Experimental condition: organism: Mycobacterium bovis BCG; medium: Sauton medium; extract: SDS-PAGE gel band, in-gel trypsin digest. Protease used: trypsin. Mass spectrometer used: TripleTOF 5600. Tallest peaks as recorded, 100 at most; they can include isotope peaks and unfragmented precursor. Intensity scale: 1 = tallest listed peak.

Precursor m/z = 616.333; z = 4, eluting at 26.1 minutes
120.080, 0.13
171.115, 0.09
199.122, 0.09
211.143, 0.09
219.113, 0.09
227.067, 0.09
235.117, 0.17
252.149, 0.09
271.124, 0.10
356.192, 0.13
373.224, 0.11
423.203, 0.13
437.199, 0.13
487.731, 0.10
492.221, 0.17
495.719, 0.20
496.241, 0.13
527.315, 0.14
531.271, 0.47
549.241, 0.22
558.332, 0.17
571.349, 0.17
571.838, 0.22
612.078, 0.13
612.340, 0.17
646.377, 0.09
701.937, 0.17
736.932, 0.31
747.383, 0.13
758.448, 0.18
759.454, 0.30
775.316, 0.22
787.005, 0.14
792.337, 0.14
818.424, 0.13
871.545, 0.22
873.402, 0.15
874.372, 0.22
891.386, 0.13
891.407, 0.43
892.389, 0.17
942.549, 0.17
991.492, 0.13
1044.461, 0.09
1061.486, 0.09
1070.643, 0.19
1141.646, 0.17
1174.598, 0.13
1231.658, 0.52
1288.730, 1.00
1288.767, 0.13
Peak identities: {"373.22": "y3", "558.33": "y5", "758.45": "y7", "871.55": "y8", "1070.64": "y10", "571.35": "y11++", "1288.73": "y12", "736.93": "y14++", "792.34": "b8", "891.39": "b9", "1061.49": "b11", "1174.60": "b12", "356.19": "y3-NH3", "527.32": "y10-NH3++", "227.07": "b2-NH3", "775.32": "b8-NH3", "873.40": "b9-H2O", "874.37": "b9-NH3", "437.20": "b9-H2O++", "1044.46": "b11-NH3", "612.08": "p-NH3++++", "171.12": "internal VA", "219.11": "internal FA", "492.22": "internal PHGEA", "549.24": "internal PHGEAG", "120.08": "F immonium"}
Ranked matches: {"QDPHGEAGVVAIFAQALLSGKPTR": 0.90}
Elemental formula: C109H176N32O33 | Theoretical neutral mass: 2461.3078 Da